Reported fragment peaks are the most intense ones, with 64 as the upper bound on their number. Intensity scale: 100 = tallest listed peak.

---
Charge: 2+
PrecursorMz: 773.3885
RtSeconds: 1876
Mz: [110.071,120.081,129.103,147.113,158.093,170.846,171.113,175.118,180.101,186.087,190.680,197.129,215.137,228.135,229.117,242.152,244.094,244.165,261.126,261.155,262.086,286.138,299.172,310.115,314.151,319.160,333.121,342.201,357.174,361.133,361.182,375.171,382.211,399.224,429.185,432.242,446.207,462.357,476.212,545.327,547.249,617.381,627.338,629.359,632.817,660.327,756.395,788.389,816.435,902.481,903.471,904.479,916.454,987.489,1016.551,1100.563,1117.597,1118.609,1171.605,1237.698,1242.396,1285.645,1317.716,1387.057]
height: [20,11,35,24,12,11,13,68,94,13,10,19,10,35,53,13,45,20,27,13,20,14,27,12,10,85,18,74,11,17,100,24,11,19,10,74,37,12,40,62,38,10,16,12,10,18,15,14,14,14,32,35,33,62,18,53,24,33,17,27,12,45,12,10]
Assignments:
175.118 y1 +R
361.182 y3 +GE
476.212 y4 +N[+0.9840]
547.249 y5 +A
660.327 y6 +L
788.389 y7 +Q
916.454 y8 +Q
987.489 y9 +A
1100.563 y10 +L
1171.605 y11 +A
1285.645 y12 +N
261.126 b2 +IM[+15.9949]
375.171 b3 +N
446.207 b4 +A
158.093 y1-NH3
197.129 b2-CH4SO
382.211 b4-CH4SO
429.185 b4-NH3
244.094 internal AN[+0.9840]G
299.172 internal NAL
333.121 internal M[+15.9949]NA
357.174 internal LAN[+0.9840]G
Top candidate: IM[+15.9949]NALAQQLAN[+0.9840]GER
Confidence: 99%
Competing matches: none found
Cleavages seen: 11 of 13; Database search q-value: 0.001; Neutral mass: 1544.762 Da; Order not fixed by the main ion series: I1-M2, G12-E13

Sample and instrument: Enzyme used for proteolysis: trypsin. Instrument and fragmentation method: Q Exactive, HCD.